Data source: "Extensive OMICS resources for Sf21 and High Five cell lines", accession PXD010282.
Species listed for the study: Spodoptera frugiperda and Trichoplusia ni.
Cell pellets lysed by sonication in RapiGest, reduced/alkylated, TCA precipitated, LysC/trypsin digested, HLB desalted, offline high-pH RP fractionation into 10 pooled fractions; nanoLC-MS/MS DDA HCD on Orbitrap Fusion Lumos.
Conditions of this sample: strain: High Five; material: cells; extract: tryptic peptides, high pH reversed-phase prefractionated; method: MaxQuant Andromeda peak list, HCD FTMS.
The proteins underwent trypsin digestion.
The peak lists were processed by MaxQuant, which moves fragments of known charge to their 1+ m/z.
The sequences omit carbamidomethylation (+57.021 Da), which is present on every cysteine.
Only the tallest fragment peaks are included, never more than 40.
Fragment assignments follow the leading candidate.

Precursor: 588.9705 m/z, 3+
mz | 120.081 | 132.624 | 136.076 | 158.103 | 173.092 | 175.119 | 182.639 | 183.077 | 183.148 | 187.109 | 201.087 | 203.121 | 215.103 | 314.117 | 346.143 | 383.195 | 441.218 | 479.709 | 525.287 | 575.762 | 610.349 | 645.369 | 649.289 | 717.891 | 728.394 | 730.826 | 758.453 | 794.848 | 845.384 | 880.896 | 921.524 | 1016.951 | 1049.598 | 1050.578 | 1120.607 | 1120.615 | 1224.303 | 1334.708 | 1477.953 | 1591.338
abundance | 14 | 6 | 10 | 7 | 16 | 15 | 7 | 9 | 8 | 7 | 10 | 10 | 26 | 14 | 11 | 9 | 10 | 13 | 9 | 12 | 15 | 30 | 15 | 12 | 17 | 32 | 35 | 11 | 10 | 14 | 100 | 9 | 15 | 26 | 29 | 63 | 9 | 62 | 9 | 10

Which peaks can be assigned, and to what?
175.119 y1 +R | 645.369 y5 | 758.453 y6 +I | 921.524 y7 +Y | 525.287 y8++ +Q | 1120.607 y9 +A | 610.349 y10++ +V | 1334.708 y11 +D | 201.087 b2 +EA | 183.077 b2-H2O | 314.117 b3-H2O | 173.092 a2 | 187.109 internal VD-CO | 215.103 internal VD | 346.143 internal MVD | 136.076 imm Y

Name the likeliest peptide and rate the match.
1. EAMVDVAQYINEVKR (prob. 0.99)

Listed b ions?
b2.